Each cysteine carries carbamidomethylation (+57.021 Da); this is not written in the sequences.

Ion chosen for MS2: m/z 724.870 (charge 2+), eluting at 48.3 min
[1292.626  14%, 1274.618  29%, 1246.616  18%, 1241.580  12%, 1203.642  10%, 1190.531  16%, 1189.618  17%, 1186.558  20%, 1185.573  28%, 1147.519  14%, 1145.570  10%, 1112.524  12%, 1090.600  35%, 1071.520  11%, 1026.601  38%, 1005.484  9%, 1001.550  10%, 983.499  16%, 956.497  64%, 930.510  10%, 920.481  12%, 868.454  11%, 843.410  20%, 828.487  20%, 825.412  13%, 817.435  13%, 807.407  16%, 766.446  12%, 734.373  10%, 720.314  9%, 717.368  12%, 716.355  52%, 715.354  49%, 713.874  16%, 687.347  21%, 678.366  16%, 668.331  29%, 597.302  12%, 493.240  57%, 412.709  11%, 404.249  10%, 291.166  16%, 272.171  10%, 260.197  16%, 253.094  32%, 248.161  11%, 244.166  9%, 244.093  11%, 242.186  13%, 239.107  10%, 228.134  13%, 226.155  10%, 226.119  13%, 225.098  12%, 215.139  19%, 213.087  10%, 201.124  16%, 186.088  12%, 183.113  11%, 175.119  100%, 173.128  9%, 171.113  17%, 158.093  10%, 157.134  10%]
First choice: IKNDIQPWQER plus a sodium ion in place of a proton (+21.982 Da), site not determined
Confidence in the match: strong, 90%
Neutral mass: 1447.725 Da
Matched peaks: 158.093 y1-NH3 | 175.119 y1 | 226.119 internal QP | 242.186 b2 | 493.240 b4 | 668.331 y10^2 | 715.354 y5 | 716.355 parent-NH3^2 | 734.373 b6 | 825.412 y6-H2O | 843.410 y6 | 956.497 y7 | 1145.570 b9 | 1190.531 y9-NH3 | 1246.616 a10 | 1274.618 b10

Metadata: Protease for the digest: trypsin. Tandem mass spectra were obtained on Q Exactive.